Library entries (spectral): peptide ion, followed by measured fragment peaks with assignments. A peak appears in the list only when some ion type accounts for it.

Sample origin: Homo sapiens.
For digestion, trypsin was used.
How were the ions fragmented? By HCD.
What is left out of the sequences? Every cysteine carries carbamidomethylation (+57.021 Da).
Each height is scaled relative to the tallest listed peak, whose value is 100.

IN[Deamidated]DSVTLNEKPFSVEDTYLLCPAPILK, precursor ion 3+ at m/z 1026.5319
798.46 / 100 [y7]
638.43 / 90 [y6]
911.54 / 88 [y8]
1024.63 / 62 [y9]
470.34 / 53 [y4]
1187.69 / 27 [y10]
1274.68 / 17 [y22++]
1403.77 / 15 [y12]
945.96 / 14 [b17++]
936.95 / 13 [b17-H2O++]
613.29 / 12 [b6-H2O]
781.43 / 12 [y7-NH3]
1532.81 / 11 [y13]
260.20 / 11 [y2]
1288.74 / 11 [y11]
431.18 / 11 [b4]
344.15 / 10 [b3]
413.17 / 10 [b4-H2O]
530.25 / 9 [b5]
512.24 / 8 [b5-H2O]
631.30 / 8 [b6]
726.37 / 8 [b7-H2O]
417.16 / 8 [internal N[Deamidated]DSV]
1963.03 / 8 [y17]
987.47 / 8 [b9]
1167.61 / 7 [y20++]
744.38 / 7 [b7]
502.25 / 7 [a5]
379.24 / 7 [internal PAPI]
1018.48 / 7 [b18-H2O++]
229.12 / 7 [b2]
492.32 / 6 [internal PAPIL]
1545.78 / 6 [b14]
329.13 / 6 [internal CPA]
969.46 / 6 [b9-H2O]
1359.69 / 5 [b12]
675.30 / 5 [internal PFSVED]
895.43 / 5 [b16++]
541.37 / 5 [y5]
1224.15 / 5 [y21++]
458.23 / 5 [internal TLNE]
399.73 / 5 [y7++]
1115.56 / 5 [b10]
1446.72 / 5 [b13]
Assignment confidence: very strong

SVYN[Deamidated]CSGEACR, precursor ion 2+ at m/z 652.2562
1117.40 / 100 [y9]
954.34 / 95 [y8]
159.11 / 80 [a2]
839.31 / 76 [y7]
679.28 / 63 [y6]
136.08 / 55 [immonium Y]
592.25 / 40 [y5]
187.11 / 39 [b2]
406.19 / 17 [y3]
420.16 / 17 [y7++]
559.21 / 16 [y9++]
279.10 / 16 [internal YN[Deamidated]]
439.13 / 10 [internal YN[Deamidated]C]
335.15 / 9 [y2]
251.10 / 9 [internal YN[Deamidated]-CO]
175.12 / 8 [y1]
535.23 / 7 [y4]
133.04 / 6 [immonium C(cam)]
350.17 / 5 [b3]
1099.39 / 4 [y9-H2O]
465.20 / 4 [b4]
936.33 / 3 [y8-H2O]
263.14 / 3 [internal VY]
550.20 / 3 [y9-H2O++]
248.07 / 3 [internal CS]
661.28 / 3 [y6-H2O]
411.16 / 3 [y7-H2O++]
276.07 / 2 [internal N[Deamidated]C]
235.14 / 2 [internal VY-CO]
822.29 / 2 [y7-NH3]
Assignment confidence: very strong

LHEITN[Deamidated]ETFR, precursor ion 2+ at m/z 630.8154
1010.48 / 100 [y8]
251.15 / 70 [b2]
574.27 / 64 [y9++]
881.44 / 48 [y7]
380.19 / 36 [b3]
768.35 / 29 [y6]
223.16 / 16 [a2]
552.28 / 14 [y4]
267.11 / 9 [internal HE]
992.47 / 9 [y8-H2O]
667.31 / 7 [y5]
621.81 / 6 [precursor-H2O++]
362.18 / 5 [b3-H2O]
493.28 / 4 [b4]
175.12 / 4 [y1]
423.24 / 4 [y3]
565.27 / 3 [y9-H2O++]
239.11 / 2 [internal HE-CO]
1147.54 / 2 [y9]
249.10 / 2 [internal HE-H2O]
465.28 / 2 [a4]
709.35 / 2 [b6]
305.16 / 1 [y2-NH3]
322.19 / 1 [y2]
Assignment confidence: very strong

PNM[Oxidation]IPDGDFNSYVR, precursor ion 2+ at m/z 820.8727
1169.52 / 100 [y10]
359.14 / 37 [b3]
472.22 / 16 [b4]
957.44 / 13 [y8]
212.10 / 9 [b2]
444.23 / 8 [a4]
1282.61 / 7 [y11]
785.40 / 7 [y6]
585.27 / 5 [y10++]
295.14 / 5 [b3-CH4SO]
1072.47 / 4 [y9]
788.87 / 4 [precursor-CH4SO++]
262.09 / 4 [internal NM[Oxidation]]
1429.64 / 4 [y12]
375.17 / 2 [internal NM[Oxidation]I]
175.12 / 2 [y1]
408.23 / 2 [b4-CH4SO]
1365.64 / 2 [y12-CH4SO]
342.11 / 2 [b3-NH3]
1152.50 / 2 [y10-NH3]
136.08 / 2 [immonium Y]
1151.51 / 2 [y10-H2O]
684.30 / 1 [b6]
900.42 / 1 [y7]
638.33 / 1 [y5]
524.28 / 1 [y4]
Assignment confidence: very strong

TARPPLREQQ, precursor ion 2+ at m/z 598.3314
867.47 / 100 [y7]
329.19 / 65 [b3]
589.82 / 48 [precursor-NH3++]
434.24 / 27 [y7++]
525.30 / 21 [b9++]
461.27 / 14 [b8++]
503.78 / 10 [y8-NH3++]
147.08 / 9 [y1]
904.50 / 9 [b8-NH3]
173.09 / 9 [b2]
850.44 / 9 [y7-NH3]
512.29 / 8 [y8++]
775.46 / 8 [b7-NH3]
396.75 / 8 [b7++]
1032.56 / 7 [b9-NH3]
770.42 / 7 [y6]
636.39 / 7 [b6]
145.10 / 7 [a2]
301.20 / 6 [a3]
312.17 / 6 [b3-NH3]
589.33 / 6 [precursor-H2O++]
258.11 / 5 [y2-NH3]
1006.55 / 5 [y8-NH3]
112.09 / 3 [immonium R-NH3]
547.81 / 3 [y9++]
516.78 / 3 [b9-NH3++]
452.76 / 3 [b8-NH3++]
257.13 / 3 [y2-H2O]
275.14 / 2 [y2]
543.25 / 2 [y4-NH3]
130.05 / 2 [y1-NH3]
425.73 / 2 [y7-NH3++]
721.40 / 2 [internal PPLREQ]
560.28 / 2 [y4]
385.71 / 2 [y6++]
849.46 / 1 [y7-H2O]
Assignment confidence: very strong

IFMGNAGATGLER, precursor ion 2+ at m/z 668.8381
1076.52 / 100 [y11]
945.48 / 96 [y10]
703.38 / 88 [y7]
233.17 / 63 [a2]
261.16 / 54 [b2]
774.41 / 40 [y8]
888.46 / 26 [y9]
575.32 / 21 [y5]
120.08 / 18 [immonium F]
646.35 / 13 [y6]
1223.59 / 13 [y12]
474.27 / 11 [y4]
928.45 / 9 [y10-NH3]
1059.49 / 8 [y11-NH3]
303.11 / 8 [internal MGN]
251.12 / 8 [internal FM-CO]
175.12 / 8 [y1]
546.24 / 7 [b5-NH3]
538.76 / 6 [y11++]
374.15 / 6 [internal MGNA]
279.12 / 4 [internal FM]
530.25 / 4 [y11-NH3++]
634.30 / 4 [b6]
617.28 / 4 [b6-NH3]
304.16 / 4 [y2]
336.14 / 3 [internal FMG]
612.30 / 3 [y12++]
871.43 / 3 [y9-NH3]
603.79 / 2 [y12-NH3++]
659.83 / 2 [precursor-H2O++]
243.11 / 2 [internal GNA]
529.76 / 2 [y11-H2O++]
189.07 / 2 [internal MG]
450.18 / 2 [internal FMGN]
392.20 / 2 [b3]
1058.51 / 2 [y11-H2O]
927.47 / 2 [y10-H2O]
685.37 / 2 [y7-H2O]
449.22 / 2 [b4]
287.14 / 2 [y2-NH3]
417.25 / 2 [y3]
606.31 / 2 [a6]
Assignment confidence: very strong